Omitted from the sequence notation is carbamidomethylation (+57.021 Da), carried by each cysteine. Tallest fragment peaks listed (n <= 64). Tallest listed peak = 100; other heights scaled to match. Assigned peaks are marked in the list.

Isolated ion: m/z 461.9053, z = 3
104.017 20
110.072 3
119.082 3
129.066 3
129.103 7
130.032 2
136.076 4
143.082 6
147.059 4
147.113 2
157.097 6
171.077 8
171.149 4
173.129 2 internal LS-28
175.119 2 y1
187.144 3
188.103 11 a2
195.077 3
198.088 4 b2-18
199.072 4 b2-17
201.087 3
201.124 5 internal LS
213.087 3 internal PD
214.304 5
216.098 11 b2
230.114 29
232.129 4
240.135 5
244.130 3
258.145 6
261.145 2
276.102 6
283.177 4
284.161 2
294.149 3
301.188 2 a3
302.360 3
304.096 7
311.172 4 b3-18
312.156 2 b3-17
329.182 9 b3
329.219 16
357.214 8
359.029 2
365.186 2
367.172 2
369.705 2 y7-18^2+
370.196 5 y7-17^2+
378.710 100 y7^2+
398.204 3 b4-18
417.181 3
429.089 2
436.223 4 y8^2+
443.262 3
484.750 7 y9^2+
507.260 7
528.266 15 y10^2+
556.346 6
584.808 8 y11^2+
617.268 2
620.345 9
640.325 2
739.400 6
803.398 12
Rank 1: NTLSPDPGSRPSR, probability 99%
Modifications: none; Elemental formula: C56H94N20O21; Calculated mass: 1382.6902 Da; Share of listed intensity explained: 46%; Bonds covered: 6 of 12; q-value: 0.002; Protein: Large ribosomal subunit protein uL15 (rplO, Q5ZYM4); Residues: 4-16; Observed mass: 1382.694 Da; Specificity: one end was not made by the enzyme; Order not shown by the fragments: N1-T2, P7-S12

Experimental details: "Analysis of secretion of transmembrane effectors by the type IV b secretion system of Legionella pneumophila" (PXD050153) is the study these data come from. Species sampled: Legionella pneumophila. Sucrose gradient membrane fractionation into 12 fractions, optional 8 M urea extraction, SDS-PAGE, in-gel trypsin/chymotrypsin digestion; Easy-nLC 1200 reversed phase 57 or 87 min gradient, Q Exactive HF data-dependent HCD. Digested with trypsin. The technique used to fragment the peptides was HCD.